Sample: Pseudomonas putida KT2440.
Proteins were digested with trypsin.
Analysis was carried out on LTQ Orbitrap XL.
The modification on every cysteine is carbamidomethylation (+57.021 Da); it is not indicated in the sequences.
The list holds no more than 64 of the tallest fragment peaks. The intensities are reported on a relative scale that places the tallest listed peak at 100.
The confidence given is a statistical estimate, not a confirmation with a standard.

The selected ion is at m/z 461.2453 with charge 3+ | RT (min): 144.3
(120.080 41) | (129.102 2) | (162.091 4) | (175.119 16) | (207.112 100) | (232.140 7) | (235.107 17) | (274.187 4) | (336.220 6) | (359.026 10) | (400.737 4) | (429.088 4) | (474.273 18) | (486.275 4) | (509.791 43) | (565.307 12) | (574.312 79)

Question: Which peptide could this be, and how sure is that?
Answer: SFEAFEVQLRR 99%

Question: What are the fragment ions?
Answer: 120.08: imm F, 175.12: y1, 207.11: a2, 235.11: b2, 336.22: y5^2+, 400.74: y6^2+, 474.27: y7^2+, 509.79: y8^2+, 565.31: y9-18^2+, 574.31: y9^2+

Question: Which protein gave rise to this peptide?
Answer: Dyp-type peroxidase family protein (PP_3248, Q88HV5), residues 235 to 245.

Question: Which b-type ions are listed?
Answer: b2.

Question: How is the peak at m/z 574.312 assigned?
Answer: m/z 574.312, ion y9^2+, the last 9 residues (EAFEVQLRR), charge 2+.